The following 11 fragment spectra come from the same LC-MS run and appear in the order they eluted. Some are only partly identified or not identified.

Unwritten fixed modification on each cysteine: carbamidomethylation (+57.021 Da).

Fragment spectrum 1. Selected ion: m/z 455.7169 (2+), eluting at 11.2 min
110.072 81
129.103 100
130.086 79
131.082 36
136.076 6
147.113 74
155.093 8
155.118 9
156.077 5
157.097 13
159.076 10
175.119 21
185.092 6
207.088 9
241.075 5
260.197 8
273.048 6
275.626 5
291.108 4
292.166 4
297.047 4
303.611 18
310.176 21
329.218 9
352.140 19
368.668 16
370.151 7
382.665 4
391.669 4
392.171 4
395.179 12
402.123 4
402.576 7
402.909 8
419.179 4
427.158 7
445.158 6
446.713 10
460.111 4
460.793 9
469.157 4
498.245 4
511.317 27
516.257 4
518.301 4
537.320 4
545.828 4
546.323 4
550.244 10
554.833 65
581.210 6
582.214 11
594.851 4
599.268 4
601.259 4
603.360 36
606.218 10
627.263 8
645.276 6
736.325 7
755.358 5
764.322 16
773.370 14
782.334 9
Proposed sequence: none found
Measured neutral mass: 909.419 Da

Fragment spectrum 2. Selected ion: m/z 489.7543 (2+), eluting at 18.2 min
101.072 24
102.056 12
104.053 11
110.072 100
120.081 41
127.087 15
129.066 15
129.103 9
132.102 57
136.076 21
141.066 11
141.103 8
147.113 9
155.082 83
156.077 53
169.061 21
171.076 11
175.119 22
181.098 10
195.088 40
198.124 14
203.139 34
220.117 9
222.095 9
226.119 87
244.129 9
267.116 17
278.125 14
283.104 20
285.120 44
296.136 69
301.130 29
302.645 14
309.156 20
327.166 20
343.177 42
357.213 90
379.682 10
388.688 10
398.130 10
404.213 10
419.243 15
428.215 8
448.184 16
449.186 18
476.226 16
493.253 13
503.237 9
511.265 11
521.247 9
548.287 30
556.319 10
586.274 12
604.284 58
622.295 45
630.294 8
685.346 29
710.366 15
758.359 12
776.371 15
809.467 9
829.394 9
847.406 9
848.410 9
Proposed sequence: GHTPTQPGAL
How sure: 99%
Runners-up: none found
Monoisotopic mass: 977.4930 Da | Backbone bonds with an ion: 5 of 9 | Protein: Basement membrane-specific heparan sulfate proteoglycan core protein (HSPG2, P98160) | Measured neutral mass: 977.494 Da
Peak annotations:
m/z 132.102: y1
m/z 203.139: y2
m/z 357.213: y4
m/z 195.088: b2
m/z 296.136: b3
m/z 622.295: b6
m/z 776.371: b8
m/z 388.688: b8²⁺
m/z 847.406: b9
m/z 278.125: b3-H2O
m/z 476.226: b5-H2O
m/z 604.284: b6-H2O
m/z 302.645: b6-H2O²⁺
m/z 758.359: b8-H2O
m/z 379.682: b8-H2O²⁺
m/z 829.394: b9-H2O
m/z 226.119: internal PGA
m/z 309.156: internal PTQ-H2O
m/z 327.166: internal PTQ
m/z 428.215: internal TPTQ
m/z 101.072: imm Q
m/z 110.072: imm H
m/z 848.410: b9 iso1

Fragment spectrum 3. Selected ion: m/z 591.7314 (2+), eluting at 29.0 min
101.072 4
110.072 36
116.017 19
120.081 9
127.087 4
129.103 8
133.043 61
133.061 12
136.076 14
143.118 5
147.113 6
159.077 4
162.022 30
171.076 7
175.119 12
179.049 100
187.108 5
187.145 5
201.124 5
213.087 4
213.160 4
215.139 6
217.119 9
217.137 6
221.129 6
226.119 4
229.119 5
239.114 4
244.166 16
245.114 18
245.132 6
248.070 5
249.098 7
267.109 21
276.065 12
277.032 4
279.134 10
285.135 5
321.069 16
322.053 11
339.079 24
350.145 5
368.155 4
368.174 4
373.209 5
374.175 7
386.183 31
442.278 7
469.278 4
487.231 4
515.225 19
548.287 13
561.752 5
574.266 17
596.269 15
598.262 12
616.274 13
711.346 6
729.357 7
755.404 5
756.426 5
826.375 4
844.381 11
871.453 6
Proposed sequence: TFHETLDCC
How sure: 99%
Runners-up: none found
Monoisotopic mass: 1181.4481 Da | Backbone bonds with an ion: 6 of 8 | Protein: CD81 antigen (CD81, P60033) | Measured neutral mass: 1181.448 Da
Peak annotations:
m/z 179.049: y1
m/z 339.079: y2
m/z 386.183: b3
m/z 515.225: b4
m/z 616.274: b5
m/z 729.357: b6
m/z 844.381: b7
m/z 321.069: y2-H2O
m/z 368.174: b3-H2O
m/z 598.262: b5-H2O
m/z 711.346: b6-H2O
m/z 826.375: b7-H2O
m/z 221.129: a2
m/z 487.231: a4
m/z 350.145: internal HET-H2O
m/z 368.155: internal HET
m/z 110.072: imm H
m/z 120.081: imm F
m/z 133.043: imm C(cam)

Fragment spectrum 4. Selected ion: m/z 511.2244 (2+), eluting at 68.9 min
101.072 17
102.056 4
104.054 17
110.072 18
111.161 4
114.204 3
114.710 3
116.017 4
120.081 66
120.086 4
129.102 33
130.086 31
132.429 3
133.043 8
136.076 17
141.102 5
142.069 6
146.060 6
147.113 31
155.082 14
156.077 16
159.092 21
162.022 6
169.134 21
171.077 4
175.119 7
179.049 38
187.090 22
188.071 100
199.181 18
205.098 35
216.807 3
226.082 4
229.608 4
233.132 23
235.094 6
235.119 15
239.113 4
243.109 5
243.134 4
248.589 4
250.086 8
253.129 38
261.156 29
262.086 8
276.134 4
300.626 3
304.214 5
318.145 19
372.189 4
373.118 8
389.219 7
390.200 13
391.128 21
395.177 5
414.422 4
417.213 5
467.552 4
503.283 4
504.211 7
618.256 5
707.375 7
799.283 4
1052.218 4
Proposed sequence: CTELNQAW
How sure: 85%
Runners-up: none found
Monoisotopic mass: 1020.4335 Da | Backbone bonds with an ion: 6 of 7 | Protein: Spectrin alpha chain, non-erythrocytic 1 (SPTAN1, Q13813) | Measured neutral mass: 1020.434 Da
Peak annotations:
m/z 205.098: y1
m/z 276.134: y2
m/z 262.086: b2
m/z 391.128: b3
m/z 504.211: b4
m/z 618.256: b5
m/z 373.118: b3-H2O
m/z 133.043: a1
m/z 101.072: imm Q
m/z 102.056: imm E
m/z 159.092: imm W

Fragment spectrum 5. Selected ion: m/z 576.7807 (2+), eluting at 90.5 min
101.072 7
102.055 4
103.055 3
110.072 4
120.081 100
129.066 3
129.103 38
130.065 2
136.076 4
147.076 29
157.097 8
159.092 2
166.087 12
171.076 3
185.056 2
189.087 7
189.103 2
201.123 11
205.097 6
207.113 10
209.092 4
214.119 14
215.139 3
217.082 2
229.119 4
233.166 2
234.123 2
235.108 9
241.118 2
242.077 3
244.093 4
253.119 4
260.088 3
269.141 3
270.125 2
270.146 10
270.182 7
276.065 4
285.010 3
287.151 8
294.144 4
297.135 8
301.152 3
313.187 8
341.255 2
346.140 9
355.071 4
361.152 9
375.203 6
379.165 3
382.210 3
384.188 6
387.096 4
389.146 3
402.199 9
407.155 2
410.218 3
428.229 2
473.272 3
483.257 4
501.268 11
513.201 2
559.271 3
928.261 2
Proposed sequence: TSVNVVGDSFGA
How sure: 85%
Runners-up: none found
Monoisotopic mass: 1151.5459 Da | Backbone bonds with an ion: 5 of 11 | Protein: Excitatory amino acid transporter 2 (SLC1A2, P43004) | Measured neutral mass: 1151.547 Da
Peak annotations:
m/z 147.076: y2
m/z 294.144: y3
m/z 189.087: b2
m/z 402.199: b4
m/z 501.268: b5
m/z 129.066: y2-H2O
m/z 171.076: b2-H2O
m/z 270.146: b3-H2O
m/z 384.188: b4-H2O
m/z 483.257: b5-H2O
m/z 473.272: a5
m/z 242.077: internal GDS-H2O
m/z 260.088: internal GDS
m/z 301.152: internal SVN
m/z 313.187: internal VNV
m/z 407.155: internal GDSF
m/z 120.081: imm F

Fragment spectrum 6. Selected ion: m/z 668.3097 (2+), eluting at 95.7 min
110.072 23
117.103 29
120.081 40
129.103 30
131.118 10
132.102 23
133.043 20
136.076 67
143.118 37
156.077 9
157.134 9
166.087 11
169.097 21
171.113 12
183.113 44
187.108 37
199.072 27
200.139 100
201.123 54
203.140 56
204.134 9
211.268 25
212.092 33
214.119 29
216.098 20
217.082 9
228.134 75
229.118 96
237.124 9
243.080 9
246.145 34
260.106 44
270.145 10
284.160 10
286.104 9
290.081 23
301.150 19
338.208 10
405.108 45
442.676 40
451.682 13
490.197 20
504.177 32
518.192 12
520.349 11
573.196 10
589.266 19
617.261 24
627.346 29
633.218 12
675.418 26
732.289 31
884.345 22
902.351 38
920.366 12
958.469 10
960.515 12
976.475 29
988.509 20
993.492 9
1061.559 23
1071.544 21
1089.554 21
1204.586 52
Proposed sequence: VCEDLDTSVNLA
How sure: 90%
Runners-up: none found
Monoisotopic mass: 1334.6024 Da | Backbone bonds with an ion: 6 of 11 | Protein: Non-selective voltage-gated ion channel VDAC2 (VDAC2, P45880) | Measured neutral mass: 1334.605 Da
Peak annotations:
m/z 203.140: y2
m/z 260.106: b2
m/z 504.177: b4
m/z 617.261: b5
m/z 732.289: b6
m/z 920.366: b8
m/z 902.351: b8-H2O
m/z 589.266: a5
m/z 133.043: imm C(cam)

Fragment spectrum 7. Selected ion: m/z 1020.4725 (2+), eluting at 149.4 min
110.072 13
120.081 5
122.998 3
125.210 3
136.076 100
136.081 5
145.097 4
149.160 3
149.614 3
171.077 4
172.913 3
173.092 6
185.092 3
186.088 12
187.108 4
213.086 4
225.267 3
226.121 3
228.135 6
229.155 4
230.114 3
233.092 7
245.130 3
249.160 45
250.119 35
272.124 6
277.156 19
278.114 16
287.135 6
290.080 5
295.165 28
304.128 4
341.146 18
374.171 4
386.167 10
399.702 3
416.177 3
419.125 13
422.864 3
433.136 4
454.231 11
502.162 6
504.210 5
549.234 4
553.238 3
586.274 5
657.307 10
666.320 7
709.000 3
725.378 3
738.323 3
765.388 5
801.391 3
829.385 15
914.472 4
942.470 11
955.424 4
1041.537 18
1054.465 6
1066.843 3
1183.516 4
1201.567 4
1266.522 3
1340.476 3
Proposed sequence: YLSDNVHLVCEETANYL
How sure: 75%
Runners-up: none found
Measured neutral mass: 2038.930 Da
Peak annotations:
m/z 295.165: y2
m/z 277.156: b2
m/z 829.385: b7
m/z 942.470: b8
m/z 1041.537: b9
m/z 1201.567: b10
m/z 249.160: a2
m/z 801.391: a7
m/z 914.472: a8
m/z 145.097: internal TA-CO
m/z 173.092: internal TA
m/z 186.088: internal AN
m/z 250.119: internal NY-CO
m/z 278.114: internal NY
m/z 287.135: internal TAN
m/z 290.080: internal CE
m/z 416.177: internal SDNV
m/z 419.125: internal CEE
m/z 110.072: imm H
m/z 136.076: imm Y

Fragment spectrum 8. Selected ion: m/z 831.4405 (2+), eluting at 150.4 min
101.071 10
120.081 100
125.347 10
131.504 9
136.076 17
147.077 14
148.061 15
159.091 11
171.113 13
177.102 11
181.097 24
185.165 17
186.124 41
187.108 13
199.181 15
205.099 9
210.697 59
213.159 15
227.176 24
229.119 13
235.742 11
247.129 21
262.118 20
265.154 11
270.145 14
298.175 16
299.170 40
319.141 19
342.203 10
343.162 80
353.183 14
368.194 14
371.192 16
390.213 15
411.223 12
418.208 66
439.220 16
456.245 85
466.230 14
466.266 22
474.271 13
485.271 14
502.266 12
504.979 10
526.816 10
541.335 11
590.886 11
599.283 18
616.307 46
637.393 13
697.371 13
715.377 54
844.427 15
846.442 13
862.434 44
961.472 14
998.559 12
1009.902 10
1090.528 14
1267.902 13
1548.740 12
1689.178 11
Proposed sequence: LGQSVTTIPTVGFNVE
How sure: 90%
Runners-up: none found
Monoisotopic mass: 1660.8672 Da | Backbone bonds with an ion: 7 of 15 | Protein: ADP-ribosylation factor 6 (ARF6, P62330) | Measured neutral mass: 1660.866 Da
Peak annotations:
m/z 148.061: y1
m/z 247.129: y2
m/z 862.434: y8
m/z 171.113: b2
m/z 299.170: b3
m/z 485.271: b5
m/z 998.559: b10
m/z 229.119: y2-H2O
m/z 343.162: y3-H2O
m/z 844.427: y8-H2O
m/z 368.194: b4-H2O
m/z 298.175: internal PTV
m/z 319.141: internal GFN
m/z 418.208: internal VGFN
m/z 502.266: internal PTVGF
m/z 616.307: internal PTVGFN
m/z 101.071: imm Q
m/z 120.081: imm F

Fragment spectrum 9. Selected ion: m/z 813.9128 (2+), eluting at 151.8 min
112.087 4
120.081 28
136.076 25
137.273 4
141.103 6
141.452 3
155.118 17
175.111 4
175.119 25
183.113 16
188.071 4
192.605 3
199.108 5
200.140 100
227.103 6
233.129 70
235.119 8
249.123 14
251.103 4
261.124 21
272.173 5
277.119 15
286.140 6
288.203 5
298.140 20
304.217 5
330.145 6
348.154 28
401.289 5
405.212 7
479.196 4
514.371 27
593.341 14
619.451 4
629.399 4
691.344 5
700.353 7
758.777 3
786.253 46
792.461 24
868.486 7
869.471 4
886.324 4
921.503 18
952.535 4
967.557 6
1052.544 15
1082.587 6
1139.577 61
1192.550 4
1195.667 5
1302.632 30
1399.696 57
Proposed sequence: NIPYSMEYDILIR
How sure: 99%
Runners-up: none found
Monoisotopic mass: 1625.8123 Da | Backbone bonds with an ion: 11 of 12 | Protein: Laminin subunit beta-1 (LAMB1, P07942) | Measured neutral mass: 1625.811 Da
Peak annotations:
m/z 175.119: y1
m/z 288.203: y2
m/z 401.289: y3
m/z 514.371: y4
m/z 629.399: y5
m/z 792.461: y6
m/z 921.503: y7
m/z 1052.544: y8
m/z 1139.577: y9
m/z 1302.632: y10
m/z 1399.696: y11
m/z 700.353: y11²⁺
m/z 691.344: y11-H2O²⁺
m/z 200.140: a2
m/z 233.129: internal PY-CO
m/z 251.103: internal YS
m/z 261.124: internal PY
m/z 330.145: internal PYS-H2O
m/z 348.154: internal PYS
m/z 479.196: internal PYSM
m/z 112.087: imm R-NH3
m/z 136.076: imm Y

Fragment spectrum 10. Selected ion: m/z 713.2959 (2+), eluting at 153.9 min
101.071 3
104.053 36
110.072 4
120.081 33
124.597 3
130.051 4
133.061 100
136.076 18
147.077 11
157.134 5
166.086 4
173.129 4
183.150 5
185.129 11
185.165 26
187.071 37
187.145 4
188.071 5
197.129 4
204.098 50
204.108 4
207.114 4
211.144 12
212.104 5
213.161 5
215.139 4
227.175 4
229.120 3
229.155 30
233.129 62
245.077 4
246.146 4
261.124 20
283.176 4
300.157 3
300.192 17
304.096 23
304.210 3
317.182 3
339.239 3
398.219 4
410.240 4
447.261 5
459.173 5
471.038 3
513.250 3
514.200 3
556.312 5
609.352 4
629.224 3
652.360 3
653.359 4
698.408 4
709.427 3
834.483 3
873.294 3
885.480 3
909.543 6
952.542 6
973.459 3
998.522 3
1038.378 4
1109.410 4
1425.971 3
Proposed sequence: DGMLDDDEFALAN
How sure: 85%
Runners-up: none found
Monoisotopic mass: 1424.5766 Da | Backbone bonds with an ion: 5 of 12 | Protein: EH domain-containing protein 3 (EHD3, Q9NZN3) | Measured neutral mass: 1424.577 Da
Peak annotations:
m/z 133.061: y1
m/z 204.098: y2
m/z 317.182: y3
m/z 304.096: b3
m/z 1038.378: b9
m/z 1109.410: b10
m/z 187.071: y2-NH3
m/z 300.157: y3-NH3
m/z 514.200: b5-H2O
m/z 629.224: b6-H2O
m/z 873.294: b8-H2O
m/z 157.134: internal AL-CO
m/z 185.129: internal AL
m/z 229.120: internal LD
m/z 245.077: internal DE
m/z 459.173: internal LDDD
m/z 104.053: imm M
m/z 120.081: imm F

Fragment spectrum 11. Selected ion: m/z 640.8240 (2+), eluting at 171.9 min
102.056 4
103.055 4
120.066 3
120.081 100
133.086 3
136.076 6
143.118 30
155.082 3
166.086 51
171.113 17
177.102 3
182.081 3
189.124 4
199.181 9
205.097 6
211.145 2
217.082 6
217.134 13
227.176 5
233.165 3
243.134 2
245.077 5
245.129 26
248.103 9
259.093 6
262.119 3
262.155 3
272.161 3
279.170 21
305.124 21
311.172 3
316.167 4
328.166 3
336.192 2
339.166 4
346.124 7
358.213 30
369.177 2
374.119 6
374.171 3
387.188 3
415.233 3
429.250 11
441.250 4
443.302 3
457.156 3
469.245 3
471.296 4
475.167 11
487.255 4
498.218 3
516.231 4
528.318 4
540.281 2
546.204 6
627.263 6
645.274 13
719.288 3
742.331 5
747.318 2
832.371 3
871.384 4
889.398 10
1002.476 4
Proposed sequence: AVTDEEPFLIF
How sure: 99%
Runners-up: none found
Monoisotopic mass: 1279.6336 Da | Backbone bonds with an ion: 9 of 10 | Protein: Prolow-density lipoprotein receptor-related protein 1 (LRP1, Q07954) | Measured neutral mass: 1279.633 Da
Peak annotations:
m/z 166.086: y1
m/z 279.170: y2
m/z 171.113: b2
m/z 272.161: b3
m/z 387.188: b4
m/z 516.231: b5
m/z 645.274: b6
m/z 742.331: b7
m/z 889.398: b8
m/z 1002.476: b9
m/z 369.177: b4-H2O
m/z 498.218: b5-H2O
m/z 627.263: b6-H2O
m/z 871.384: b8-H2O
m/z 143.118: a2
m/z 199.181: internal LI-CO
m/z 217.082: internal TD
m/z 217.134: internal PF-CO
m/z 227.176: internal LI
m/z 245.077: internal DE
m/z 245.129: internal PF
m/z 259.093: internal EE
m/z 346.124: internal TDE
m/z 358.213: internal PFL
m/z 374.119: internal DEE
m/z 374.171: internal EPF
m/z 471.296: internal PFLI
m/z 475.167: internal TDEE
m/z 487.255: internal EPFL
m/z 102.056: imm E
m/z 120.081: imm F

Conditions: Material from Homo sapiens was analysed. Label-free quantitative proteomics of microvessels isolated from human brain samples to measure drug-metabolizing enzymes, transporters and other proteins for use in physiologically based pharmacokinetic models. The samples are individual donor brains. The sample: material: brain microvessels; extract: tryptic peptides (FASP). Digest: trypsin. Instrument = Q Exactive HF; fragmentation = HCD.